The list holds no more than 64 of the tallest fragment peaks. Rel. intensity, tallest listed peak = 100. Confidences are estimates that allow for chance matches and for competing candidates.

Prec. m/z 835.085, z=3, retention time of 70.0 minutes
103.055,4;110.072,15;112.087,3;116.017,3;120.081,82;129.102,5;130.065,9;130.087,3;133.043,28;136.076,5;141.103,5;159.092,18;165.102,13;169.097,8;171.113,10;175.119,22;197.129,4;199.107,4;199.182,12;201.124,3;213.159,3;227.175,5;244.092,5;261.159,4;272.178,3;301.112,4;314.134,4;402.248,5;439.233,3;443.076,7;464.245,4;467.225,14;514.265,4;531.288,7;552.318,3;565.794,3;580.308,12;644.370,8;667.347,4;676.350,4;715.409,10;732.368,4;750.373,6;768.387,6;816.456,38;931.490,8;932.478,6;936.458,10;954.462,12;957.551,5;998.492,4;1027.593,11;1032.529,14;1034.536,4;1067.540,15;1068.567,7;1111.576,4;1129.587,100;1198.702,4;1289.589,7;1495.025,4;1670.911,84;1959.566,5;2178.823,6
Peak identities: H immonium = 110.072 | R-NH3 immonium = 112.087 | F immonium = 120.081 | C(cam) immonium = 133.043 | W immonium = 159.092 | int. PT-CO = 171.113 | y1 = 175.119 | b2-H2O = 197.129 | int. PT = 199.107 | int. LS = 201.124 | int. EN = 244.092 | int. LF = 261.159 | int. PTD = 314.134 | y3 = 402.248 | b4 = 467.225 | y4-NH3 = 514.265 | y4 = 531.288 | b5 = 580.308 | y5 = 644.370 | b6 = 667.347 | y6 = 715.409 | b7-H2O = 750.373 | b7 = 768.387 | y7 = 816.456 | y8 = 931.490 | b8-H2O = 936.458 | b8 = 954.462 | y9 = 1032.529 | b9 = 1067.540 | y10-H2O = 1111.576 | y10 = 1129.587
Peptide call: LTDHLSTWLFC[Carbamidomethyl]PTDTAIENLR
Reliability: 0.99
PTMs: carbamidomethylation on C11 | Elemental formula: C111H171N29O35S | Calculated mass: 2502.2213 Da | Cleavages seen: 15 of 20 | Protein match: UDP-N-acetylglucosamine 2-epimerase (Non-hydrolyzing) (FUT82_08550, A0A0B7GTV6) | Position in protein: 138-158 | Precursor neutral mass: 2502.233 Da

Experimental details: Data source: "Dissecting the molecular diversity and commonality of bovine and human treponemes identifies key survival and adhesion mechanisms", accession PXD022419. The sample: material: cell pellet. Digestion of the proteins employed trypsin. Measurements were performed with Q Exactive as the instrument.